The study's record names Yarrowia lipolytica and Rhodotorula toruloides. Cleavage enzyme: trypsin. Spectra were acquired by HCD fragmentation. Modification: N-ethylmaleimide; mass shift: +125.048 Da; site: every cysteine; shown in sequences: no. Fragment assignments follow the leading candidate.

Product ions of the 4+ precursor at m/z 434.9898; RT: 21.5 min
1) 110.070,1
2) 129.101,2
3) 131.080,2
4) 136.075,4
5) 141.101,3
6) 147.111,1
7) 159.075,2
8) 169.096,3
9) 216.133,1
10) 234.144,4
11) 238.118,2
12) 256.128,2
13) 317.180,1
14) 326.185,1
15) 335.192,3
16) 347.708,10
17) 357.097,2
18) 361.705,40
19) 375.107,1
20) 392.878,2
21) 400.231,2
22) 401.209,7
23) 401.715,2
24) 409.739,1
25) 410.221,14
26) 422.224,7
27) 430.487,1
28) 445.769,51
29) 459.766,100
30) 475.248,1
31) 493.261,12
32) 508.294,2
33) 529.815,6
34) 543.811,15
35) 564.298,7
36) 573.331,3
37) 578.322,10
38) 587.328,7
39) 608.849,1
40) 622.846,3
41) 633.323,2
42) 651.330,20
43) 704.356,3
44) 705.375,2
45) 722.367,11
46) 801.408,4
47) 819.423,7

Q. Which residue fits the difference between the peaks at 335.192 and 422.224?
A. The peaks are 87.032 apart, matching serine (S) with residue mass 87.032.

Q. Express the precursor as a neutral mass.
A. With 1.00728 as the proton mass, (m/z − 1.00728) × 4 = 1735.930 Da.

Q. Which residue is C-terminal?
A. K, that is, lysine.

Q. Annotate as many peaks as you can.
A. y1 +K = 147.11, y2 +S = 234.14, y3 +T = 335.19, y4 +S = 422.22, y5 +A = 493.26, y6 +A = 564.30, y7 +S = 651.33, y8 +A = 722.37, y9 +P = 819.42, b6(2+) = 326.19, b7(2+) +A = 361.71, b9(2+) +PV = 459.77, b10(2+) +P = 508.29, b11(2+) +A = 543.81, b12(2+) +S = 587.33, b13(2+) +A = 622.85, y1-H2O = 129.10, y2-H2O = 216.13, y3-H2O = 317.18, y5-H2O = 475.25, y7-H2O = 633.32, y8-H2O = 704.36, y9-H2O = 801.41, y9-H2O(2+) = 401.21, b7-NH3 = 705.38, b8-NH3(2+) = 401.72, b12-H2O(2+) = 578.32, parent-H2O(4+) = 430.49, int SA-CO = 131.08, int AP-CO = 141.10, int SA = 159.08, int AP = 169.10, int PSA-H2O = 238.12, int PSA = 256.13

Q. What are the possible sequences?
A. RGPRPSAPVPASAASTSK - 0.99

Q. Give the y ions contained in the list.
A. y1, y2, y3, y4, y5, y6, y7, y8 and y9.